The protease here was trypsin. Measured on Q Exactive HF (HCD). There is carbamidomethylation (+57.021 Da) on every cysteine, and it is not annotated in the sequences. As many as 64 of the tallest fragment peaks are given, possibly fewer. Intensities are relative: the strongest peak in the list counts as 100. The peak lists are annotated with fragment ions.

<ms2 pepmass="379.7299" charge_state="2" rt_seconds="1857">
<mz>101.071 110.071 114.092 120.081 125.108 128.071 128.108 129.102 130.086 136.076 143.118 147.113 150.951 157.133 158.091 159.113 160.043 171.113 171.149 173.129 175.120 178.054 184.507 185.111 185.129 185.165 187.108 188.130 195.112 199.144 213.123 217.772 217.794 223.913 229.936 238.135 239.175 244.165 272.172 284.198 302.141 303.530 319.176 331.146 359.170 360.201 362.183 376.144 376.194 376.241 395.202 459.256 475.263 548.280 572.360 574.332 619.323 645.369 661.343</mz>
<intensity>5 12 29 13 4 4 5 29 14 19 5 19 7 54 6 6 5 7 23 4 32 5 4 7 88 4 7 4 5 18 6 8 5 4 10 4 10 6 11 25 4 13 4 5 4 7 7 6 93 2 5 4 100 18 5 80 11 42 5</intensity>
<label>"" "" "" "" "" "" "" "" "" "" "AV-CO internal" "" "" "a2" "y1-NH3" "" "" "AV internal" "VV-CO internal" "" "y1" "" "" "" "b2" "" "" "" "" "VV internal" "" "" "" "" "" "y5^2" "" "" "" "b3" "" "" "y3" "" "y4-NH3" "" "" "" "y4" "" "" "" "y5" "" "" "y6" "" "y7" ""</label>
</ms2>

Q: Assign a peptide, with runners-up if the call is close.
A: LAVVGGSR
How sure: 99%

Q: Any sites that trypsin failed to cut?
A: None were missed.

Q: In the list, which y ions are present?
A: y1, y3, y4, y5, y6 and y7.

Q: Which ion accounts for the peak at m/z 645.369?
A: m/z 645.369 is identified as y7, representing the last 7 residues (AVVGGSR), charge 1+.